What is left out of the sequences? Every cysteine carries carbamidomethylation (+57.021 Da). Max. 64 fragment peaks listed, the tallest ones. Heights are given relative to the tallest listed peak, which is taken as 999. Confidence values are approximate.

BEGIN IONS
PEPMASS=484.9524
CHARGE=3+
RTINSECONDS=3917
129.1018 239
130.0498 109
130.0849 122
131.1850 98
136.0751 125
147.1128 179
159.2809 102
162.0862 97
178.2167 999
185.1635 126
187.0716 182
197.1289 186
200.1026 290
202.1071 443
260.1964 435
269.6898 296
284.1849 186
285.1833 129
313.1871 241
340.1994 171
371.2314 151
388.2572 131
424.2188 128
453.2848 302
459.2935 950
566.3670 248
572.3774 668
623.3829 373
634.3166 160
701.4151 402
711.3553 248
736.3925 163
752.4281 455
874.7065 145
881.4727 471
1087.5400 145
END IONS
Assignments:
- 147.1128: y1
- 260.1964: y2
- 388.2572: y3
- 459.2935: y4
- 572.3774: y5
- 701.4151: y6
- 340.1994: b2
- 453.2848: b3
- 566.3670: b4
- 623.3829: b5
- 752.4281: b6
- 881.4727: b7
- 129.1018: y1-H2O
- 130.0849: y1-NH3
- 371.2314: y3-NH3
- 162.0862: b2-NH3^2
- 187.0716: internal GE
- 200.1026: internal AQ
- 313.1871: internal LAQ
Candidates: {"PK(gg)LIGEELAQLK": "99%"}
Modified residues: a diglycine remnant of ubiquitin on K2; Monoisotopic mass: 1451.8348 Da; Precursor error: +0.4 ppm; Share of listed intensity explained: 62%; Bonds covered: 10 of 11; From protein: Ataxin-3 (ATXN3, P54252); Location: 189-200; Protein's organism: Homo sapiens

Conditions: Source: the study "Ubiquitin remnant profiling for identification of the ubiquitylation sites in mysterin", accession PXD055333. Taxonomy: Homo sapiens. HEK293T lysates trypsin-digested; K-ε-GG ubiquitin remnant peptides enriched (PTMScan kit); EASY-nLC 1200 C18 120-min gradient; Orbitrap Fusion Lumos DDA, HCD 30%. Peptides were generated by digestion with trypsin. Acquisition details: instrument Orbitrap Fusion Lumos, fragmentation HCD.